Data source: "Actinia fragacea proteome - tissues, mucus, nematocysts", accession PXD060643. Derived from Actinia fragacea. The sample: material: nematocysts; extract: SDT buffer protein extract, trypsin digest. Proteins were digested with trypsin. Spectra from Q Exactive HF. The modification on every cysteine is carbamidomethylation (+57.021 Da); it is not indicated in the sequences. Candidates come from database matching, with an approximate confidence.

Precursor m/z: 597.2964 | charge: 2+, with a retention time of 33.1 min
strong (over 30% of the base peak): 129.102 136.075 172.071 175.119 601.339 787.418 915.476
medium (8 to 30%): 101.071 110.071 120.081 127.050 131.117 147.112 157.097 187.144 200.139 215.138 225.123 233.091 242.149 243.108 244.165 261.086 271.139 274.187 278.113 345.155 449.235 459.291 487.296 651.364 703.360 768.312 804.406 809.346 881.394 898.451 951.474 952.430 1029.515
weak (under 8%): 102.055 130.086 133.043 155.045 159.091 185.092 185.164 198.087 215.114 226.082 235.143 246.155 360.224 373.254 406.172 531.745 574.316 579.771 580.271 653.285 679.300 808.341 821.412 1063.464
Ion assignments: 147.112 (y1 +K) | 360.224 (y3 +NV) | 459.291 (y4 +V) | 574.316 (y5 +D) | 703.360 (y6 +E) | 804.406 (y7 +T) | 951.474 (y8 +F) | 172.071 (b2 +GN) | 243.108 (b3 +A) | 129.102 (y1-H2O) | 130.086 (y1-NH3) | 155.045 (b2-NH3) | 226.082 (b3-NH3) | 215.114 (a3) | 102.055 (imm E) | 120.081 (imm F)
Rank 1: GNAFTEDVNVK - 99%
Monoisotopic mass: 1192.5724 Da
Precursor mass error: +4.9 ppm
Bond coverage: 8 of 10
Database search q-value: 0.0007
Looks chimeric with: YNQWNNVVR, charge 2, m/z 596.80; its peaks: 175.119 (y1) | 274.187 (y2) | 278.113 (b2) | 373.254 (y3) | 406.172 (b3) | 487.296 (y4) | 601.339 (y5) | 787.418 (y6) | 915.476 (y7) | 1029.515 (y8)